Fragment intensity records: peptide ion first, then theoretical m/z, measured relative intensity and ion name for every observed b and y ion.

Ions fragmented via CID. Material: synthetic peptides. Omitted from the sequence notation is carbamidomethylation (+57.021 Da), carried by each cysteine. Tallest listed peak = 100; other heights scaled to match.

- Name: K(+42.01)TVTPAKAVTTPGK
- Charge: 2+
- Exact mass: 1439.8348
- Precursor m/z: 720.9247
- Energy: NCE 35
     Ion m/z    Abundance          Ion
======================================
     272.160           18           b2
     301.187           76           y3
     371.229           17           b3
     384.734            1         b7++
     401.245            3         y8++
     402.235           11           y4
     420.253            3         b8++
     469.787            1         b9++
     472.277           19           b4
     485.290            8        y10++
     503.282           18           y5
     535.814            7        y11++
     569.329            5           b5
     570.835            4        b11++
     585.348           23        y12++
     602.351            8           y6
     635.872            8        y13++
     640.366            2           b6
     647.872            2        b13++
     673.388           17           y7
     768.461            3           b7
     801.483            5           y8
     839.499            6           b8
     872.520            5           y9
     938.567           18           b9
     969.573          100          y10
    1039.615           11          b10
    1070.620           48          y11
    1140.662           63          b11
    1169.689           20          y12
    1270.737            1          y13
    1294.737            4          b13

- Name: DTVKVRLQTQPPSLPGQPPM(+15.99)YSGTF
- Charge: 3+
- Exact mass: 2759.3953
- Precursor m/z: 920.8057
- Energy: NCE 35
     Ion m/z    Abundance          Ion
======================================
     521.306            2         b9++
     574.251            2           y5
     585.336           24        b10++
     633.862            3        b11++
     682.388            2        b12++
     699.415            2           b6
     721.286            2           y6
     725.904            6        b13++
     782.446          100        b14++
     812.499            1           b7
     818.339            3           y7
     830.973            2        b15++
     859.483           10        b16++
     915.392            1           y8
     923.513            2        b17++
     940.557            1           b8
     972.039            2        b18++
    1043.450            2           y9
    1094.083            6        b20++
    1100.472            2          y10
    1169.664           13          b10
    1175.615            6        b21++
    1197.525           39          y11
    1219.131            8        b22++
    1247.642            4        b23++
    1298.165            2        b24++
    1310.609            4          y12
    1563.885            1          b14
    1591.746           13          y15

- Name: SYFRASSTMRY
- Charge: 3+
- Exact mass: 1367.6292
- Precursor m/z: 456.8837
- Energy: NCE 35
     Ion m/z    Abundance          Ion
======================================
     182.081            4           y1
     251.103           14           b2
     285.639            1         y4++
     329.155            1         y5++
     338.182            3           y2
     356.674            3         b6++
     400.190            3         b7++
     450.714            2         b8++
     469.223            4           y3
     486.240            4         y8++
     559.774          100         y9++
     570.270            4           y4
     594.285            4        b10++
     641.306            3        y10++
     657.302           27           y5
     712.341            1           b6
     799.373            1           b7

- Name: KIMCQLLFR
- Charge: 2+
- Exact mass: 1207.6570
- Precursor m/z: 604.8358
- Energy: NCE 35
     Ion m/z    Abundance          Ion
======================================
     175.119            3           y1
     242.186            5           b2
     322.187           12           y2
     338.711            2         y5++
     373.227            4           b3
     418.726            3         y6++
     435.271           12           y3
     444.246            1         b7++
     484.246            7         y7++
     517.780            3         b8++
     533.257            6           b4
     540.788            8         y8++
     548.355           13           y4
     661.316            2           b5
     676.414           14           y5
     774.400            4           b6
     836.445           36           y6
     887.484           10           b7
     967.485          100           y7
    1034.553            8           b8
    1080.569           50           y8

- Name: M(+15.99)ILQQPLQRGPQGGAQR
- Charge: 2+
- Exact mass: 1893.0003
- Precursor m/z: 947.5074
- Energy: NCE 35
     Ion m/z    Abundance          Ion
======================================
     303.178            4           y2
     374.211           24           b3
     431.236            8           y4
     463.749            4         y9++
     488.258           28           y5
     502.269            8           b4
     584.321            4        y11++
     616.316            6           y6
     630.328           10           b5
     632.847           40        y12++
     696.876            4        y13++
     703.882           10        b12++
     713.369           36           y7
     727.381            8           b6
     760.906           20        y14++
     770.390          100           y8
     796.422            6        b15++
     817.448           24        y15++
     840.465           24           b7
     860.452           14        b16++
     873.990           42        y16++
     926.492           46           y9
     968.523            4           b8
    1054.550           16          y10
    1124.625           24           b9
    1181.646            8          b10
    1264.687            8          y12
    1278.699            2          b11
    1406.757           12          b12
    1463.779            2          b13
    1520.800            2          y14
    1591.837            2          b15
    1719.896           30          b16

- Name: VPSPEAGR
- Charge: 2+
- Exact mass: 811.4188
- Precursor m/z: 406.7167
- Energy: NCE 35
     Ion m/z    Abundance          Ion
======================================
     175.119            4           y1
     197.128           10           b2
     232.140            1           y2
     265.140           10         y5++
     284.160            7           b3
     303.178            7           y3
     308.656           18         y6++
     357.182          100         y7++
     432.220            4           y4
     510.256            7           b5
     529.273           26           y5
     616.305           29           y6
     638.314            1           b7
     713.358            6           y7

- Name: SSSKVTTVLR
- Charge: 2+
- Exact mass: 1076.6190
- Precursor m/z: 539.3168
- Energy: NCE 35
     Ion m/z    Abundance          Ion
======================================
     175.119            7           y1
     262.103            1           b3
     288.203            5           y2
     387.271            6           y3
     390.198           10           b4
     408.769           20         y7++
     452.261           35         b9++
     488.319           18           y4
     489.267           33           b5
     495.801           10         y9++
     589.367          100           y5
     590.314           29           b6
     688.435           92           y6
     691.362            1           b7
     790.430            2           b8
     816.530            9           y7
     903.562            9           y8

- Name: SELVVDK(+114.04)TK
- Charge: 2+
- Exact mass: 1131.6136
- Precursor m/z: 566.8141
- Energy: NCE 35
     Ion m/z    Abundance          Ion
======================================
     217.082           24           b2
     248.160            3           y2
     330.166           43           b3
     402.235            2         y6++
     429.234           30           b4
     458.777           26         y7++
     490.298           13           y3
     523.298            1         y8++
     528.303           13           b5
     605.325           44           y4
     643.330            4           b6
     704.394          100           y5
     803.462           41           y6
     885.468            4           b7
     916.546           21           y7
     986.515            5           b8

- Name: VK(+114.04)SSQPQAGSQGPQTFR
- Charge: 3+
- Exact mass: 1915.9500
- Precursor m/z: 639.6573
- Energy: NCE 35
     Ion m/z    Abundance          Ion
======================================
     212.121            1         y3++
     215.126            5         b3++
     258.642            4         b4++
     276.150            2         y4++
     322.187           16           y2
     324.677           14         y5++
     342.214           14           b2
     353.188            7         y6++
     371.198            6         b6++
     417.217           13         y7++
     423.235           24           y3
     429.246            4           b3
     435.227           19         b7++
     460.733            6         y8++
     470.746           33         b8++
     489.244           20         y9++
     499.257           28         b9++
     516.278           12           b4
     524.762           24        y10++
     542.773           27        b10++
     551.294           13           y4
     588.791           12        y11++
     606.802           85        b11++
     644.336           28           b5
     648.346           46           y5
     683.839            7        b13++
     701.347           10        y13++
     705.368          100           y6
     741.389            6           b6
     744.863            4        y14++
     747.868           23        b14++
     788.379           17        y15++
     798.392           21        b15++
     833.426           24           y7
     869.448           24           b7
     871.926           21        b16++
     909.448            3        y16++
     920.458           14           y8
     940.485           10           b8
     977.480           31           y9
     997.506            8           b9
    1048.517           22          y10
    1084.538            5          b10
    1212.597            1          b11
    1269.618            5          b12

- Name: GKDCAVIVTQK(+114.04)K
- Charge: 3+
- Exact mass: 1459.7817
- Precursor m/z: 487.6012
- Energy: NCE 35
     Ion m/z    Abundance          Ion
======================================
     186.124            7           b2
     259.158            1         y3++
     301.151            2           b3
     309.682           19         y4++
     316.147            9         b6++
     359.216           48         y5++
     372.689           24         b7++
     389.251           15           y2
     415.758           17         y6++
     422.223           25         b8++
     461.181            4           b4
     465.293            4         y7++
     472.747           20         b9++
     500.811            8         y8++
     517.309           30           y3
     532.218            8           b5
     536.776            1        b10++
     580.826            2         y9++
     618.357          100           y4
     631.287           49           b6
     638.340           12        y10++
     657.845           18        b11++
     702.387            1        y11++
     717.425           44           y5
     744.371           55           b7
     830.509            8           y6
     843.439           13           b8

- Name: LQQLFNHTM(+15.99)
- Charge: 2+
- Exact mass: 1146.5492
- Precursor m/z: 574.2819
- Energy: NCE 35
     Ion m/z    Abundance          Ion
======================================
     166.053            5           y1
     242.150           48           b2
     267.101            6           y2
     333.139            2         y5++
     370.208           29           b3
     389.681            8         y6++
     404.160           12           y3
     441.235            5         b7++
     453.711            9         y7++
     483.293           31           b4
     491.759           31         b8++
     518.203           58           y4
     630.361           19           b5
     665.271           55           y5
     744.404            6           b6
     778.355           50           y6
     881.463            8           b7
     906.414          100           y7
     982.510           21           b8

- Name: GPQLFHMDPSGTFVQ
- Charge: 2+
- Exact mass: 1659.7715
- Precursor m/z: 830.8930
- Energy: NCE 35
     Ion m/z    Abundance          Ion
======================================
     246.145            2           y2
     393.213            3           y3
     543.293            2           b5
     551.282            1           y5
     634.790            3        b12++
     680.352            3           b6
     708.324           20        b13++
     735.367           26           y7
     757.858          100        b14++
     802.382            2        y14++
     811.392            4           b7
     850.394            3           y8
     926.419           40           b8
     981.435            2           y9
    1023.472            2           b9
    1110.504            5          b10
    1118.494            4          y10
    1167.525            3          b11
    1265.562            2          y11
    1268.573           13          b12
    1378.646            1          y12
    1415.641           13          b13
    1514.710           12          b14